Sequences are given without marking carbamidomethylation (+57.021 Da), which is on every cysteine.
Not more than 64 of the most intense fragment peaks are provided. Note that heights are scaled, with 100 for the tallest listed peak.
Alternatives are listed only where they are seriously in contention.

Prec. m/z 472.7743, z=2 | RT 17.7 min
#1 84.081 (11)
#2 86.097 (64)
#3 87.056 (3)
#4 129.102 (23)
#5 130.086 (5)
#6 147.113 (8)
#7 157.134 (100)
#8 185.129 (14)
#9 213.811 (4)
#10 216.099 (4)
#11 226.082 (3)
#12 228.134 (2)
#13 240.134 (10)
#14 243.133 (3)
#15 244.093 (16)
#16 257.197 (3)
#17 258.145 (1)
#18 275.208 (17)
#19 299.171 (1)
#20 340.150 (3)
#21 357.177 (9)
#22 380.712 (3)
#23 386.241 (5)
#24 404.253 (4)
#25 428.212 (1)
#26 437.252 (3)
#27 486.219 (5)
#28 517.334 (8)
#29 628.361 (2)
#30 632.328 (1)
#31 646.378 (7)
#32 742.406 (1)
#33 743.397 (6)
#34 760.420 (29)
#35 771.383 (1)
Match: AINELEKK (confidence 99%)
Molecular formula: C41H73N11O14; Error: +0.2 ppm; Matched intensity: 98%; Bond coverage: 7 of 7; From protein: Arginine kinase (DPMN_045310, A0A9D4I1A3); Location: 655-662; Protein's organism: Dreissena polymorpha; Observed mass: 943.534 Da; Order taken from the database: none
Fragment matches: 84.081 -> imm(K-NH3), 86.097 -> imm(L/I), 87.056 -> imm(N), 129.102 -> y1-H2O, 130.086 -> y1-NH3, 147.113 -> y1, 157.134 -> a2, 185.129 -> b2, 216.099 -> NE-CO internal, 226.082 -> NE-H2O internal, 228.134 -> IN internal, 240.134 -> EK-H2O internal, 243.133 -> EL internal, 244.093 -> NE internal, 257.197 -> y2-H2O, 258.145 -> EK internal, 275.208 -> y2, 299.171 -> b3, 357.177 -> INE internal, 380.712 -> y6(2+), 386.241 -> y3-H2O, 404.253 -> y3, 428.212 -> b4, 437.252 -> y7(2+), 486.219 -> NELE internal, 517.334 -> y4, 628.361 -> y5-H2O, 646.378 -> y5, 742.406 -> y6-H2O, 743.397 -> y6-NH3, 760.420 -> y6

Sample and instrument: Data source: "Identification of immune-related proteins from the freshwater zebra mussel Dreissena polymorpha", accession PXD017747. Material from Dreissena polymorpha was analysed. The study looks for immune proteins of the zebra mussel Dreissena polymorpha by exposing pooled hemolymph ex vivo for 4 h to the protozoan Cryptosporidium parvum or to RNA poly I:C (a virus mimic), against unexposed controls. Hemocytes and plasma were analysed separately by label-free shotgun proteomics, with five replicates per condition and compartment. For digestion, trypsin was used. Measurements were performed with Q Exactive HF as the instrument.